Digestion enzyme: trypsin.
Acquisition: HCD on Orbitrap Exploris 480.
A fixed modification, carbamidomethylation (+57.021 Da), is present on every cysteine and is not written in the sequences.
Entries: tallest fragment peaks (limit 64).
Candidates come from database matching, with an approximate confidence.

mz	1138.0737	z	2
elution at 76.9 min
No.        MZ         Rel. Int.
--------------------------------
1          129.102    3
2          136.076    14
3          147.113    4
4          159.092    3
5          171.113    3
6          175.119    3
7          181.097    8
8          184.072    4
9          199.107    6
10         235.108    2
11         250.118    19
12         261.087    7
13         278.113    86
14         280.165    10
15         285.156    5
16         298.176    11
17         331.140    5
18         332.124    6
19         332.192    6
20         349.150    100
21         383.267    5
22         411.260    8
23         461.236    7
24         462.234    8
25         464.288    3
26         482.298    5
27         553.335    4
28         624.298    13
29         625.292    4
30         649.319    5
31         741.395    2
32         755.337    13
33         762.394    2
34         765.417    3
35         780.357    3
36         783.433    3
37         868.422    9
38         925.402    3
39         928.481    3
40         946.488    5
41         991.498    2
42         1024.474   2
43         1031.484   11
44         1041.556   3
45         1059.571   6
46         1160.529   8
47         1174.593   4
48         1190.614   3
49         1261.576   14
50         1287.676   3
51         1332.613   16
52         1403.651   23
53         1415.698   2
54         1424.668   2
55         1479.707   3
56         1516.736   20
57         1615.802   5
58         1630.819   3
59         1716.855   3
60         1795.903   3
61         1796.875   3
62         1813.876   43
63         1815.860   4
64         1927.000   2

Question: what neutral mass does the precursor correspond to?
2274.133 Da, calculated as (m/z − 1.00728) × 2.

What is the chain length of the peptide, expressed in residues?
Its length is 20 residues.

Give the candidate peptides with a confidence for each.
NYALPTVIAATEYLMYEGQK
Chance of being right: 99%

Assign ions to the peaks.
[(147.113, "y1+"), (332.192, "y3+"), (461.236, "y4+"), (624.298, "y5+"), (755.337, "y6+"), (868.422, "y7+"), (1031.484, "y8+"), (1160.529, "y9+"), (1261.576, "y10+"), (1332.613, "y11+"), (1403.651, "y12+"), (1516.736, "y13+"), (1615.802, "y14+"), (1716.855, "y15+"), (1927.000, "y17+"), (278.113, "b2+"), (349.150, "b3+"), (462.234, "b4+"), (129.102, "y1-H2O+"), (1795.903, "y16-H2O+"), (261.087, "b2-NH3+"), (331.140, "b3-H2O+"), (332.124, "b3-NH3+"), (741.395, "b7-H2O+"), (1796.875, "b16-H2O+"), (250.118, "a2+"), (171.113, "internal-PT-CO"), (181.097, "internal-PT-H2O"), (199.107, "internal-PT"), (235.108, "internal-YA"), (280.165, "internal-PTV-H2O"), (298.176, "internal-PTV"), (411.260, "internal-LPTV"), (482.298, "internal-PTVIA"), (553.335, "internal-PTVIAA"), (136.076, "Y immonium")]

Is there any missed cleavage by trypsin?
Missed sites: 0.